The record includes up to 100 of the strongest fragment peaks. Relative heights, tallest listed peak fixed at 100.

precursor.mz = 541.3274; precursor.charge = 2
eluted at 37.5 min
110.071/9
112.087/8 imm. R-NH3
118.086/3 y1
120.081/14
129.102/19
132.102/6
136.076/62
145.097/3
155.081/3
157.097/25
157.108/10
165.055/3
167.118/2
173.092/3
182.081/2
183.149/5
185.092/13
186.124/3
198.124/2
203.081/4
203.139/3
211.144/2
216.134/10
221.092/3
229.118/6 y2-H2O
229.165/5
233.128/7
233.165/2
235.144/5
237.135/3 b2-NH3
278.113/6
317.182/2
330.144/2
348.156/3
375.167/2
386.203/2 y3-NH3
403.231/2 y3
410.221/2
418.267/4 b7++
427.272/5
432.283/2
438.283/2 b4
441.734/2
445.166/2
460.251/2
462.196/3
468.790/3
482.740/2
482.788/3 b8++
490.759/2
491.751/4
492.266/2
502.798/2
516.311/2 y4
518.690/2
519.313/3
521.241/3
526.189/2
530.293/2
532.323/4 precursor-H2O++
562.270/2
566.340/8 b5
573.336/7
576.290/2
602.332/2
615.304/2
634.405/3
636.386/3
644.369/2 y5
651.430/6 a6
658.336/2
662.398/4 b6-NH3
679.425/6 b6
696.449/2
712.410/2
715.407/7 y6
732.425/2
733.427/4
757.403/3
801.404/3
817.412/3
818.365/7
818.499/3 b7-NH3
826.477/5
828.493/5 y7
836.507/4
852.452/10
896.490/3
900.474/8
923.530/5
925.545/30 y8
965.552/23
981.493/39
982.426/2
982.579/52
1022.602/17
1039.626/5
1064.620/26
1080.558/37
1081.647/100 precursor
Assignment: RPLAQLREV [0.90]
PTMs: none; Monoisotopic mass: 1080.6404 Da; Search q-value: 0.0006; Protein match: Neurobeachin-like protein 2 (NBEAL2, Q6ZNJ1); Residues: 1968-1976; Protein's organism: Homo sapiens; Measured neutral mass: 1080.640 Da; Residues whose order the peaks leave open: none
Probably mixed in: SPYNVSKTAL, charge 2, m/z 540.29; its peaks: y1 132.102, b2 185.092, y2 203.139, b3 348.156, y4 432.283, b4 462.196, y5 519.313, y7 732.425

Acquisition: Origin (species): Homo sapiens. Conditions of this sample: material: lung tumor tissue; clinical group: non-small cell lung carcinoma; extract: MHC class I immunoprecipitation (W6/32), eluted peptides. Undigested sample; no protease applied. Instrument used: orbitrap.